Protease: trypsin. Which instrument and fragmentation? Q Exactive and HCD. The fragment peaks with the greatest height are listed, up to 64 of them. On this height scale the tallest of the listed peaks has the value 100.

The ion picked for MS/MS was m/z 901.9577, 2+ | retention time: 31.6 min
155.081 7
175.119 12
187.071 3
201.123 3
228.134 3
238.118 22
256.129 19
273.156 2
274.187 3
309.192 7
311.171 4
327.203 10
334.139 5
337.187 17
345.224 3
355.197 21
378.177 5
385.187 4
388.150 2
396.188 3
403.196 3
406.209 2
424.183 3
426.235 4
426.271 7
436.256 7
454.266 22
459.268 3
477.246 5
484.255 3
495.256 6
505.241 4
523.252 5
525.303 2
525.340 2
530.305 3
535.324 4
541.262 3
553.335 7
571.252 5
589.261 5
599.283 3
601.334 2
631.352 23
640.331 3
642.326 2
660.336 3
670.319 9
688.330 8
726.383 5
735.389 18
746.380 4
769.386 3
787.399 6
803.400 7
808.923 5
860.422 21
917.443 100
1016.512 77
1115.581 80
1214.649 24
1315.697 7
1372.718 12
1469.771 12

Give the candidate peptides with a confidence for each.
ADFPGTVVVGGGDTANAVR
How sure: confident, 99%
Other possibilities: none found

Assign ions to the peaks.
917.443  y10+
1115.581  y12+
1016.512  y11+
1214.649  y13+
631.352  y6+
454.266  PGTVV internal
238.118  PGT-H2O internal
860.422  y9+
355.197  PGTV internal
256.129  PGT internal
735.389  y16++
175.119  y1+
1372.718  y15+
1469.771  y16+
670.319  b7-H2O+
688.330  b7+
553.335  PGTVVV internal
803.400  y8+
155.081  PG internal
1315.697  y14+
787.399  b8+
334.139  b3+
808.923  y17++
571.252  b6-H2O+
726.383  y16-H2O++
589.261  b6+
746.380  y7+
769.386  b8-H2O+
345.224  y3+
201.123  TV internal
274.187  y2+
660.336  a7+
530.305  y5+
403.196  FPGT internal
459.268  y4+
187.071  b2+